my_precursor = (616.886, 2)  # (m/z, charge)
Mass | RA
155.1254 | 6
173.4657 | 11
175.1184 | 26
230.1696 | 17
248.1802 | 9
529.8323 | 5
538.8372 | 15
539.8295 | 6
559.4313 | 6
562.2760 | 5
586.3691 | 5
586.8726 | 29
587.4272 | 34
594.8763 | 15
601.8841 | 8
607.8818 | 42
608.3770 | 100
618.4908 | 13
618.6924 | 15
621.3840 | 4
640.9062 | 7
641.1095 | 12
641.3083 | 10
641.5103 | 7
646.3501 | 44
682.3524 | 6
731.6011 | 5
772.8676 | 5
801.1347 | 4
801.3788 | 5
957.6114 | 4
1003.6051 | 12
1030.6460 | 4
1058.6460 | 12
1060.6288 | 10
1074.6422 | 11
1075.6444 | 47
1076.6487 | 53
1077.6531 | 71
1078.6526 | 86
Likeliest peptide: (tmt)-K(tmt)PVSSTR (confidence 0.95)
Modifications: a TMT 6/10/11-plex tag on the N-terminus and a TMT 6/10/11-plex tag on K1; Molecular formula: C48[13C]8H99N13[15N]2O15; Theoretical neutral mass: 1231.7654 Da; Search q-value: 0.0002; From protein: 60S ribosomal protein L6 (CTHT_0009640, G0S0D6); Measured neutral mass: 1231.757 Da; Order not fixed by the main ion series: P2-S5
Ion assignments:
y1 +R: 175.12
y6: 646.35
b1 +(tmt)-K(tmt): 587.43
b5: 957.61
b6++ +T: 529.83
a1: 559.43
p-H2O++: 607.88
p-NH3++: 608.38
tag ion: 230.17

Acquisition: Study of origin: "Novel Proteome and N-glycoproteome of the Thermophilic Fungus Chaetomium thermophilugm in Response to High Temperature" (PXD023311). Sample source (organism): Thermochaetoides thermophila. Experimental condition: strain: CGMCC 3.17990; material: mycelium; medium: CCM medium; time: 3 days growth; temperature: 30, 50 and 55 °C mixed in one TMT set; fraction: 14. The digest was prepared with trypsin. MS2 spectra: HCD, acquired on Q Exactive Plus.